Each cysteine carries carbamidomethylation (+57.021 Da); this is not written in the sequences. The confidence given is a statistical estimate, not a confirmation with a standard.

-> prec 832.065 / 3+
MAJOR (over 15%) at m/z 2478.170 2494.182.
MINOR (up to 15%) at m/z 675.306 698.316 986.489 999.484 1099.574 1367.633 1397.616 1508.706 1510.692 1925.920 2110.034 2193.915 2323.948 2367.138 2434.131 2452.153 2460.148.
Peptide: EQQNAFYE(me)ILNMPNLNEEQR
How sure: outside chance
Next best: E(me)QQNAFYEILNMPNLNEEQR - outside chance
Too few site-determining ions to place the modification firmly.
Measured neutral mass: 2493.173 Da
Peaks accounted for (best match): 675.306 -> y5, 999.484 -> y8, 2494.182 -> p

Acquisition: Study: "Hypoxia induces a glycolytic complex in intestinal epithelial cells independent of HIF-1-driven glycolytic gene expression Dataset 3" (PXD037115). Biological source: Homo sapiens. Experimental condition: strain: Caco-2; material: cells. Proteolytic enzyme: trypsin. Spectra from Q Exactive. Note that fragments of known charge are reported as if singly charged.